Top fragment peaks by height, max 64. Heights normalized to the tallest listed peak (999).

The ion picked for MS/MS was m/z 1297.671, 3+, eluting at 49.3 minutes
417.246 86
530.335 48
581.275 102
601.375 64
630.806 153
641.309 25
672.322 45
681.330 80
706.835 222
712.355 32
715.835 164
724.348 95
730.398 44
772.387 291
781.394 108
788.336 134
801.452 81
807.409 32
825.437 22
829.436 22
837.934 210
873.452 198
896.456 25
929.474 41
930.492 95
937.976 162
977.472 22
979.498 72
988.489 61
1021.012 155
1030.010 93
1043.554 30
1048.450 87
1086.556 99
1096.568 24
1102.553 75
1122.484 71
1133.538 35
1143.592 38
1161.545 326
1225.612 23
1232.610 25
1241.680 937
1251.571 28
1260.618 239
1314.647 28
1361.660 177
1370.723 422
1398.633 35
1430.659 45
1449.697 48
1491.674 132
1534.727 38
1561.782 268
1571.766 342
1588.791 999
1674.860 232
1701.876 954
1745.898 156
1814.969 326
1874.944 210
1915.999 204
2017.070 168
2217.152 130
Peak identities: 417.246 y4, 530.335 y5, 601.375 y6, 730.398 y7, 801.452 y8, 930.492 y9, 1241.680 y12, 1370.723 y13, 1588.791 y14, 1701.876 y15, 1814.969 y16, 1915.999 y17, 2017.070 y18, 2217.152 y20, 788.336 b7, 1048.450 b9, 1161.545 b10, 581.275 b10²⁺, 1260.618 b11, 630.806 b11²⁺, 1361.660 b12, 681.330 b12²⁺, 1561.782 b14, 781.394 b14²⁺, 1674.860 b15, 837.934 b15²⁺, 1745.898 b16, 873.452 b16²⁺, 1874.944 b17, 937.976 b17²⁺, 988.489 b18²⁺, 1571.766 y14-NH3, 672.322 b12-H2O²⁺, 1430.659 b13-H2O, 715.835 b13-H2O²⁺, 772.387 b14-H2O²⁺, 829.436 b15-NH3²⁺, 929.474 b17-NH3²⁺, 979.498 b18-H2O²⁺, 1030.010 b19-H2O²⁺, 1086.556 b20-H2O²⁺, 1143.592 b21-NH3²⁺, 1232.610 a11
Ranked matches: {"RPASNM[+15.9949]DPYIVTSLLAETTLLW[+31.9898]EPTLEAEALAAQK": "80%", "RP[+15.9949]ASNMDPYIVTSLLAETTLLW[+31.9898]EPTLEAEALAAQK": "10%"}
Precursor neutral mass: 3889.991 Da

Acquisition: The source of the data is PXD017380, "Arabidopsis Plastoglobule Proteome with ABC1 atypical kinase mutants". Source species: Arabidopsis thaliana. The study asks how loss of ABC1 atypical kinases changes the protein composition of chloroplast plastoglobules and thylakoids in Arabidopsis. Wild type and null mutants abc1k1, abc1k3 and abc1k6 were grown on soil, and plastoglobule and thylakoid proteins were separated on two gels (biological replicates). Each lane was cut into gel slices and analysed by label-free LC-MS/MS. The digestion used trypsin. Acquisition was done on Q Exactive.